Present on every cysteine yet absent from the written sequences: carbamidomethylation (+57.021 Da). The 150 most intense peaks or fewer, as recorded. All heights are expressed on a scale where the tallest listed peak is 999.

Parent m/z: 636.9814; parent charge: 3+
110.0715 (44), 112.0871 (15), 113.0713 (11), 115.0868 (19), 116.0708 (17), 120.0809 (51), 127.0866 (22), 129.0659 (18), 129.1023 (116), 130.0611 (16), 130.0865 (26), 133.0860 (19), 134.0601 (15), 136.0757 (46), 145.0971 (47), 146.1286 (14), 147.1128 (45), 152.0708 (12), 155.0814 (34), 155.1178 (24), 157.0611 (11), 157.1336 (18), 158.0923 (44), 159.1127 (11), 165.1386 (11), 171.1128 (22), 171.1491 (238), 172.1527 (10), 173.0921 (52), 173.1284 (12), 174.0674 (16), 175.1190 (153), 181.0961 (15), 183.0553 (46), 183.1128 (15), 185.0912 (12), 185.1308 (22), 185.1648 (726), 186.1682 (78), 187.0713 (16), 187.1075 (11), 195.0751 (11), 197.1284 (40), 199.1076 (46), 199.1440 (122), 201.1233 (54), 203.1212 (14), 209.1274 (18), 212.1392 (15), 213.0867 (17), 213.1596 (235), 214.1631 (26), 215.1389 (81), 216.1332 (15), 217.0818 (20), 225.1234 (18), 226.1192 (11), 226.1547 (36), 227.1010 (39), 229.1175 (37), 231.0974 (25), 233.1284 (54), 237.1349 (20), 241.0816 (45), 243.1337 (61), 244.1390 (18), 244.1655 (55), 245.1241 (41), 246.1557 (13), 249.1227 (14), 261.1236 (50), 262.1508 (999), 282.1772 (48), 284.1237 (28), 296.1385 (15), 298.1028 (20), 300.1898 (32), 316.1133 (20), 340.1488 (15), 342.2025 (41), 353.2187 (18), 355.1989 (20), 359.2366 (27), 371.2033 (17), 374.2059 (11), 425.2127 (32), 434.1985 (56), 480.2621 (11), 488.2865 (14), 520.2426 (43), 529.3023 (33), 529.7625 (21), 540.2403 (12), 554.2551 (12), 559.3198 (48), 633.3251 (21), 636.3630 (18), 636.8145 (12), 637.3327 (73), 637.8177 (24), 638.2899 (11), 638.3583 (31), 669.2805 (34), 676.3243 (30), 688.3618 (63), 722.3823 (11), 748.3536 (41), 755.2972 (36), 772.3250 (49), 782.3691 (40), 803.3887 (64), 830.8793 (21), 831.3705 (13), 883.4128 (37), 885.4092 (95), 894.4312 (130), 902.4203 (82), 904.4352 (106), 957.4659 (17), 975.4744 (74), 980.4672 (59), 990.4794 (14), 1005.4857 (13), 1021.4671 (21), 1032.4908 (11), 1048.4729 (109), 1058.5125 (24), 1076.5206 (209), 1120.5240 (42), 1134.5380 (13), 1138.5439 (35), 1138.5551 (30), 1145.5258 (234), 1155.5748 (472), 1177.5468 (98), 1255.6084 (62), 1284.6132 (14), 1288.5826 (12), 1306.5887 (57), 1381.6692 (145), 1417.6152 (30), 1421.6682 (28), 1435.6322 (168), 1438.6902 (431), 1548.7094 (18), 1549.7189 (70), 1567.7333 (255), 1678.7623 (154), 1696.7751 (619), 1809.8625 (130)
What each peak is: 262.1508 = y2, 185.1648 = a2, 1696.7751 = y15, 1155.5748 = y10, 1438.6902 = y13, 1567.7333 = y14, 213.1596 = b2, 1678.7623 = y15-18, 175.1190 = y1, 1381.6692 = y12, 1809.8625 = y16, 902.4203 = y8, 215.1389 = internal-IE-28, 186.1682 = a2 iso1, 1549.7189 = y14-18, 243.1337 = internal-IE, 434.1985 = y4, 199.1076 = internal-PE-28, 158.0923 = y1-17, 342.2025 = b3, 245.1241 = y2-17, 227.1010 = internal-PE, 1138.5439 = y10-17, 155.0814 = internal-GP, 676.3243 = y6, 284.1237 = internal-EGP, 1421.6682 = y13-17, 214.1631 = b2 iso1, 1058.5125 = y9, 127.0866 = internal-GP-28, 529.7625 = y9^2, 316.1133 = internal-EEG, 298.1028 = internal-EEG-18, 225.1234 = internal-IE-18, 244.1390 = y2-18, 187.0713 = internal-EG, 112.0871 = immonium R-17, 990.4794 = b9-17, 1284.6132 = y11, 722.3823 = internal-PRPELE
Proposed sequence: VIEEGPEPRPELEGDSR, probability 99%
Precursor error: -0.1 ppm
Explained intensity: 55%
Backbone bonds with an ion: 13 of 16

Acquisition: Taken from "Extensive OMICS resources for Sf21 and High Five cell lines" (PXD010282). Species listed for the study: Spodoptera frugiperda and Trichoplusia ni. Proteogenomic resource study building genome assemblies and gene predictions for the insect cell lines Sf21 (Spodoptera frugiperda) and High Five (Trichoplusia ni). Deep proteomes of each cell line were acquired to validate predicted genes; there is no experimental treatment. Digestion protease: trypsin. Processing: isotope clusters collapsed and converted to charge 1; other peaks left as measured.